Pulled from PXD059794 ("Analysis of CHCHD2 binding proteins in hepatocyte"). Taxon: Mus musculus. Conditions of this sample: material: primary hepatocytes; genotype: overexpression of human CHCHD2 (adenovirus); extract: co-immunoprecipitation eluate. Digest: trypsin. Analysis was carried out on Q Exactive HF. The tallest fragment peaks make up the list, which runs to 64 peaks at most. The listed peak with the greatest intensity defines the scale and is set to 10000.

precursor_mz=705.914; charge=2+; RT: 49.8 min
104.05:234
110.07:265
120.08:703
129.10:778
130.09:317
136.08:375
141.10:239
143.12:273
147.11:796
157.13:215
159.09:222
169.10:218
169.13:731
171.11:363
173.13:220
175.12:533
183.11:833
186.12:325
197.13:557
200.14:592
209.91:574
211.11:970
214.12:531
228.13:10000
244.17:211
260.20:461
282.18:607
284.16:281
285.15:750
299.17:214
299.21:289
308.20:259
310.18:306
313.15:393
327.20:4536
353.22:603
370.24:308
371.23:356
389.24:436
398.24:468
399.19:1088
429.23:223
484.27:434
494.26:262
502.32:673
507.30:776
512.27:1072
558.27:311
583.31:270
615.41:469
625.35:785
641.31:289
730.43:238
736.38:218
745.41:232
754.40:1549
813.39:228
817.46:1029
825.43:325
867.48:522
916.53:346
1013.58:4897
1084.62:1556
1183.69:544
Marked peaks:
- y1-H2O, 129.10
- y1-NH3, 130.09
- internal-AP-CO, 141.10
- internal-VA-CO, 143.12
- y1, 147.11
- internal-AP, 169.10
- internal-PV-CO, 169.13
- internal-VA, 171.11
- internal-NV-CO, 186.12
- internal-PV, 197.13
- a2, 200.14
- b2-NH3, 211.11
- internal-NV, 214.12
- b2, 228.13
- y2, 260.20
- internal-PVS, 284.16
- internal-NVA, 285.15
- a3, 299.21
- b3-NH3, 310.18
- b3, 327.20
- a4, 370.24
- y3-H2O, 371.23
- y3, 389.24
- b4, 398.24
- internal-PVSD, 399.19
- internal-SDII, 429.23
- y4, 502.32
- y9^2, 507.30
- internal-PVSDI, 512.27
- internal-PVSDII, 625.35
- y6, 730.43
- y7, 817.46
- y8, 916.53
- y9, 1013.58
- y10, 1084.62
- y11, 1183.69
Possible peptides:
#1 LNVAPVSDIIEIK, probability 99%
Mods: none; Chemical formula: C64H111N15O20; Theoretical neutral mass: 1409.8130 Da; Intensity explained: 77%; Bond coverage: 10 of 12; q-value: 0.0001; Taxon: Mus musculus; Measured neutral mass: 1409.813 Da; Residues the ladder does not order: L1-N2, D8-I9